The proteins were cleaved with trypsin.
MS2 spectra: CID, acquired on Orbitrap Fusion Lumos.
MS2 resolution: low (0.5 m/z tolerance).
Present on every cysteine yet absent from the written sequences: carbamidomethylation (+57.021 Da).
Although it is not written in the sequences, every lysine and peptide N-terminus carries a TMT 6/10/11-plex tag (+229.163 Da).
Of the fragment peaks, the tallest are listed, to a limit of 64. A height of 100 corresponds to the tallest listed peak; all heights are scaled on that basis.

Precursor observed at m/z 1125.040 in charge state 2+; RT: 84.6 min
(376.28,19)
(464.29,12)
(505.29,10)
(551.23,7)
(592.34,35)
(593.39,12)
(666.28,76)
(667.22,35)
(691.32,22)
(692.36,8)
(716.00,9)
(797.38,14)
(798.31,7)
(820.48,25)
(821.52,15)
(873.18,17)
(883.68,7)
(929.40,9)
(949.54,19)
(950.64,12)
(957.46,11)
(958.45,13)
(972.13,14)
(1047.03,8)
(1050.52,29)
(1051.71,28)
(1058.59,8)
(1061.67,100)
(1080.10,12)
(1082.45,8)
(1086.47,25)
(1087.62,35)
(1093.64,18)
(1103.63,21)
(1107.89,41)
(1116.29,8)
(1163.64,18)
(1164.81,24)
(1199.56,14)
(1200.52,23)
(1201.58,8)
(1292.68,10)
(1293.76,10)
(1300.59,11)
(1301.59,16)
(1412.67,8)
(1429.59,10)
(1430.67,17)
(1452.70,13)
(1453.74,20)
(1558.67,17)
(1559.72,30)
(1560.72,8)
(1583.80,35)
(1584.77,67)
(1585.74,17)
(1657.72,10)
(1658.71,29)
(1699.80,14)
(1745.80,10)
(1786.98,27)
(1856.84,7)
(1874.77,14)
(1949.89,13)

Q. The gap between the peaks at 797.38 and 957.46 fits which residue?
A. Gap: 160.08 | Match: cysteine (C) with carbamidomethylation | Residue mass: 160.03

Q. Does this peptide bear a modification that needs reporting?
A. The answer is no.

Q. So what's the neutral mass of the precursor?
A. By the relation M = (m/z − 1.00728) × 2, M is 2248.065 Da.

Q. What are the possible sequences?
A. AYSDMCELTEEVSEK, 0.99

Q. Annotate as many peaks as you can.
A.
y(1)	376.28
y(2)	505.29
y(3)	592.34
y(4)	691.32
y(5)	820.48
y(6)	949.54
y(7)	1050.52
y(8)	1163.64
y(9)	1292.68
y(10)	1452.70
y(11)	1583.80
b(2)	464.29
b(3)	551.23
b(4)	666.28
b(5)	797.38
b(6)	957.46
b(7)	1086.47
b(8)	1199.56
b(9)	1300.59
b(10)	1429.59
b(11)	1558.67
b(12)	1657.72
b(14)-17	1856.84
a(6)	929.40
parent-18^2	1116.29
y(3)+i	593.39
b(4)+i	667.22
y(4)+i	692.36
b(5)+i	798.31
y(5)+i	821.52
y(6)+i	950.64
y(9)+i	1293.76